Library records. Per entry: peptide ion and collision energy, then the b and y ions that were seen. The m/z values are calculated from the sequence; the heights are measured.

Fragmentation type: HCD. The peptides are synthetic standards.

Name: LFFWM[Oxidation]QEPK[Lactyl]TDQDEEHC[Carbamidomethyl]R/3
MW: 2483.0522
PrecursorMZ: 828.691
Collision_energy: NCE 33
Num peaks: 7
175.119 31 y1
261.160 100 b2
408.228 21 b3
594.307 9 b4
741.343 7 b5
1006.933 11 b15++
1075.462 6 b16++

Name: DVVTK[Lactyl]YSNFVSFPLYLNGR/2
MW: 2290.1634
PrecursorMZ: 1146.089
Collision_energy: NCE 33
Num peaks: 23
175.119 10 y1
215.103 33 b2
232.140 11 y2
314.171 16 b3
346.183 19 y3
415.219 12 b4
459.267 24 y4
615.335 11 b5
622.331 20 y5
735.415 4 y6
778.398 7 b6
832.468 100 y7
865.430 3 b7
979.536 29 y8
1066.568 80 y9
1126.542 10 b9
1165.636 47 y10
1312.705 28 y11
1426.748 21 y12
1513.780 55 y13
1676.843 41 y14
1876.959 5 y15
1978.007 3 y16

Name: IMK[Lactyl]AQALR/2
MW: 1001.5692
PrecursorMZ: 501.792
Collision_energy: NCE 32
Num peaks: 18
175.119 18 y1
245.132 11 b2
279.672 1 y5++
288.203 5 y2
322.675 1 b5++
359.240 12 y3
379.730 15 y6++
414.736 1 b7++
445.248 37 b3
445.250 37 y7++
487.299 23 y4
516.285 1 b4
558.336 82 y5
644.344 1 b5
715.381 1 b6
758.452 100 y6
828.465 1 b7
889.492 39 y7